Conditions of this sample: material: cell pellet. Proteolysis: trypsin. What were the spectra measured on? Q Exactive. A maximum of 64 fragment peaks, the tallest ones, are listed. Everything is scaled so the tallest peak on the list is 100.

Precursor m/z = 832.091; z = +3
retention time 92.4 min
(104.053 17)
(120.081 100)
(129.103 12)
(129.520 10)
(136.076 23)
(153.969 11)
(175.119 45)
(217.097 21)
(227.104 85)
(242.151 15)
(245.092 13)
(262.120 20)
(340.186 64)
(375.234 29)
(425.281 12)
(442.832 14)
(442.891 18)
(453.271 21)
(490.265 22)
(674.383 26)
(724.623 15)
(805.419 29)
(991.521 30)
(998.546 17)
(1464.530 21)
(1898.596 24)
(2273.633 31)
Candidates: {"FNPEIIIVAC[+57.0215]NTMSVMALDSLR": "90%"}
Mods: carbamidomethylation on C10
Formula: C108H180N28O33S3
Calculated monoisotopic mass: 2493.2430 Da
Explained intensity: 67%
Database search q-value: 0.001
Source protein: Glutamate racemase (murI, A0A0B7GWP5)
Location: 69-90
Measured neutral mass: 2493.251 Da
Order not shown by the fragments: F1-N2, P3-M13, S14-V15, A17-L18, S20-L21
Annotated peaks: y1 175.12 | y3 375.23 | y4 490.27 | y6 674.38 | y7 805.42 | y9 991.52 | b2 262.12 | b2-NH3 245.09 | internal PE 227.10 | internal PEI 340.19 | internal PEII 453.27 | immonium M 104.05 | immonium F 120.08